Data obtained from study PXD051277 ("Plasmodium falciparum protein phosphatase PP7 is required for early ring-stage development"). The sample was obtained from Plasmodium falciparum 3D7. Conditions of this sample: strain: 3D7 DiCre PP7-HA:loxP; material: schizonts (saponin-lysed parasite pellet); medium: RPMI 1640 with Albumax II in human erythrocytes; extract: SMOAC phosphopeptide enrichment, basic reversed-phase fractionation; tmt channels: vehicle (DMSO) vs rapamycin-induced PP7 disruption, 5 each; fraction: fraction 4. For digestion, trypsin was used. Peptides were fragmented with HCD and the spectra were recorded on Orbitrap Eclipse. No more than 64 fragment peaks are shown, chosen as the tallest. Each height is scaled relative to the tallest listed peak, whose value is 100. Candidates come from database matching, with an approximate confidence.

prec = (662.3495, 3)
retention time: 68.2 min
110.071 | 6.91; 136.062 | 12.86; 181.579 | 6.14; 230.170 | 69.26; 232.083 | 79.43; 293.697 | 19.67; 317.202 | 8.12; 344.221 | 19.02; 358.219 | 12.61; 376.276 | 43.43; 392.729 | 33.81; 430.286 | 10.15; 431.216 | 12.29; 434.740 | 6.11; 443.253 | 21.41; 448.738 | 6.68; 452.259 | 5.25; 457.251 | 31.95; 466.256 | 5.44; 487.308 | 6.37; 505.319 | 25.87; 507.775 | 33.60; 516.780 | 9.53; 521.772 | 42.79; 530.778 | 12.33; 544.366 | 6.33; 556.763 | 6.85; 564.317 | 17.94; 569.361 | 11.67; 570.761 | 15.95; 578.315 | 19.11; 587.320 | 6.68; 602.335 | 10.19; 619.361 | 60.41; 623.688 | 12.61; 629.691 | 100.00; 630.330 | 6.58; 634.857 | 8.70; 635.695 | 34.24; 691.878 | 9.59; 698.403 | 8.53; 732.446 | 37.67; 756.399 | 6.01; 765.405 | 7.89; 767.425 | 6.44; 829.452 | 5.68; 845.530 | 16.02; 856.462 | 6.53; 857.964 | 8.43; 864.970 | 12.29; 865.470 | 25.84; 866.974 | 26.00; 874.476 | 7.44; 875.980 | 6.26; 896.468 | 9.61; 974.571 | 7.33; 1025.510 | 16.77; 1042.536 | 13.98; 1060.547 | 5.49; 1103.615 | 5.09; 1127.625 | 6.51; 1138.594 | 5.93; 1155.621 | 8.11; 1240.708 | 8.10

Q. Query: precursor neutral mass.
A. It is 1984.027 Da, since (m/z − 1.00728) × 3 gives that value.

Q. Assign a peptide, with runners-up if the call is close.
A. [TMT6plex]-SLRES[Phospho]EELLNEK[TMT6plex] (confidence 0.99)

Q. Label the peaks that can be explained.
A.
cleaved tag 230.170
b3 2+ 293.697
b1 317.202
b4 2+ 358.219
y1 376.276
b5-H3PO4 2+ 392.729
b2 430.286
b6-H3PO4 2+ 457.251
y2-H2O 487.308
y2 505.319
b7-H3PO4 2+ 521.772
b3-NH3 569.361
b7 2+ 570.761
b8-H3PO4 2+ 578.315
y3-NH3 602.335
y3 619.361
p-H3PO4 3+ 629.691
b9-H3PO4 2+ 634.857
b10-H3PO4 2+ 691.878
b4-NH3 698.403
y4 732.446
b11-H3PO4 2+ 756.399
y5 845.530
y6 974.571
b7-H3PO4 1042.536
y7 1103.615
b8-H3PO4 1155.621